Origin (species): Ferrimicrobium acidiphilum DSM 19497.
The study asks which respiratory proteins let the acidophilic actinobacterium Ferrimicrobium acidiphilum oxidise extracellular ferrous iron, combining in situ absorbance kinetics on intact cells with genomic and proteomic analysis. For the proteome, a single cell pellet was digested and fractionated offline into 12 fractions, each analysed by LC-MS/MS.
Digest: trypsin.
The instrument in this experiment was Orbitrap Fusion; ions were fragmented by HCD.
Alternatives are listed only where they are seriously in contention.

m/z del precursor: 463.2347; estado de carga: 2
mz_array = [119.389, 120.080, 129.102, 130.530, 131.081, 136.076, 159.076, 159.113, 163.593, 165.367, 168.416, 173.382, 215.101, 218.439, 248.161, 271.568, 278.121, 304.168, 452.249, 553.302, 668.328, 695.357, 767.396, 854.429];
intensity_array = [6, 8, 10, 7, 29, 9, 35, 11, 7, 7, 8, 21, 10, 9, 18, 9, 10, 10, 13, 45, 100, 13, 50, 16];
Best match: ASVDTGFTK
Match probability: 99%
Could also be: -
Calculated monoisotopic mass: 924.4553 Da
Error: -0.4 ppm
Cleavages seen: 6 of 8
Source protein: Protein translocase subunit SecD (secD, A0A0D8FXC6)
Position in protein: 396-404
Species: Ferrimicrobium acidiphilum
Residues whose order the peaks leave open: G6-F7, T8-K9
Fragment assignments: [(248.161, "y2"), (452.249, "y4"), (553.302, "y5"), (668.328, "y6"), (767.396, "y7"), (854.429, "y8"), (159.076, "b2"), (129.102, "y1-H2O"), (131.081, "a2"), (215.101, "VD internal"), (120.080, "immonium F")]